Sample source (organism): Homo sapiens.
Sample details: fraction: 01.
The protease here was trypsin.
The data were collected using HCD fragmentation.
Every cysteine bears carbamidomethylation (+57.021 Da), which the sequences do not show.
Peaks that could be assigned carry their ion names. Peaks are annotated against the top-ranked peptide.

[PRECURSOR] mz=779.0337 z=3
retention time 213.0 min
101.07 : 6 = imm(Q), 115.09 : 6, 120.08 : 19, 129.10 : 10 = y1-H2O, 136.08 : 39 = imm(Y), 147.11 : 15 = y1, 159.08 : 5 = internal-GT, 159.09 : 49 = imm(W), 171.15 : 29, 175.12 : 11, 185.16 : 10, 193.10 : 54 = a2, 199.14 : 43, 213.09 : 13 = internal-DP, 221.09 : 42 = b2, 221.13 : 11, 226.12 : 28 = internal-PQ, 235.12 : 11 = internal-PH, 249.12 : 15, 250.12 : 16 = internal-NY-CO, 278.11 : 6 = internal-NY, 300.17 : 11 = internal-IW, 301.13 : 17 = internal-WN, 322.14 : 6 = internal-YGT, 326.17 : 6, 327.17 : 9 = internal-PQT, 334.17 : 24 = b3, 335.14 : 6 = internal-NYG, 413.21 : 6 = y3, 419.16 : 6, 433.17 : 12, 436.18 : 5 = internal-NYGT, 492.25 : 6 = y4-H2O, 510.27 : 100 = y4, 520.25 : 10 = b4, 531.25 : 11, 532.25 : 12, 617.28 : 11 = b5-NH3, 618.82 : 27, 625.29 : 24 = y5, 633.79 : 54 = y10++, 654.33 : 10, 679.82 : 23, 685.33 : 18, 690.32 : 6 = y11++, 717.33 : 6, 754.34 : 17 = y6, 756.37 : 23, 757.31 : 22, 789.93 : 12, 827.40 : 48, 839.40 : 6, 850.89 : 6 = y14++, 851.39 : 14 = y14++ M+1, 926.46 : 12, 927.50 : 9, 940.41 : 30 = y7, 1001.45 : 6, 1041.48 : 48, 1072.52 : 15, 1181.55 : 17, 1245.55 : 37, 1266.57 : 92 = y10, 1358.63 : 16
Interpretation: GYIWNYGTLPQTWEDPHEK as its M+1 isotope
Assignment confidence: 90%
Modifications: none
Monoisotopic mass: 2333.0753 Da
Matched intensity: 58%
Precursor neutral mass: 2334.079 Da (M+1 peak)